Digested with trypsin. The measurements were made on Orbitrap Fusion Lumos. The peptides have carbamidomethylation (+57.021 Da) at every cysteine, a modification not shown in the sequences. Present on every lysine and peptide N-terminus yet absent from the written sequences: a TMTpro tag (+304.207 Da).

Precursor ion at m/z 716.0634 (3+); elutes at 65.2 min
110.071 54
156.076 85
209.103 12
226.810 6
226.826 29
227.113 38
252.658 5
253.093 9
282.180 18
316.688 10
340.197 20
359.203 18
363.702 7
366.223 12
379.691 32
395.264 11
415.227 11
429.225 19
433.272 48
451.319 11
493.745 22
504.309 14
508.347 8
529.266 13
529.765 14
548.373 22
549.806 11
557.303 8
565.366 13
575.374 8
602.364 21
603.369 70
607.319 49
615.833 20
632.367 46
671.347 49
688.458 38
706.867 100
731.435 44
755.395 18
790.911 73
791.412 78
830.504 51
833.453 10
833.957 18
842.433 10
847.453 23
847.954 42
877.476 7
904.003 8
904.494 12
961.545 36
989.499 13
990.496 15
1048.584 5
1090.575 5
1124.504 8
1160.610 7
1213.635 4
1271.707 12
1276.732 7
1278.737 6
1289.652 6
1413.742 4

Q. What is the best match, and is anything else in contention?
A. QAQVVMHDQAPALIIAH (99%)

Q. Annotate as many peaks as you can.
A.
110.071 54 imm H
156.076 85 y1
209.103 12 y2-H2O
226.810 6 unknown
226.826 29 unknown
227.113 38 y2
252.658 5 unknown
253.093 9 internal-HD
282.180 18 internal-PAL
316.688 10 unknown
340.197 20 y3
359.203 18 unknown
363.702 7 unknown
366.223 12 unknown
379.691 32 unknown
395.264 11 internal-PALI
415.227 11 unknown
429.225 19 unknown
433.272 48 b1
451.319 11 unknown
493.745 22 unknown
504.309 14 b2
508.347 8 internal-PALII
529.266 13 unknown
529.765 14 unknown
548.373 22 unknown
549.806 11 b7^2+
557.303 8 unknown
565.366 13 unknown
575.374 8 unknown
602.364 21 unknown
603.369 70 unknown
607.319 49 b8^2+
615.833 20 unknown
632.367 46 b3
671.347 49 b9^2+
688.458 38 unknown
706.867 100 b10^2+
731.435 44 b4
755.395 18 b11^2+
790.911 73 b12^2+
791.412 78 b12^2+ M+1
830.504 51 b5
833.453 10 unknown
833.957 18 unknown
842.433 10 unknown
847.453 23 b13^2+
847.954 42 b13^2+ M+1
877.476 7 unknown
904.003 8 b14^2+
904.494 12 unknown
961.545 36 b6
989.499 13 unknown
990.496 15 unknown
1048.584 5 y10
1090.575 5 unknown
1124.504 8 unknown
1160.610 7 unknown
1213.635 4 b8
1271.707 12 unknown
1276.732 7 unknown
1278.737 6 unknown
1289.652 6 unknown
1413.742 4 unknown

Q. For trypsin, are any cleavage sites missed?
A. Missed cleavages: none.

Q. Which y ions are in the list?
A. y1, y2, y3 and y10.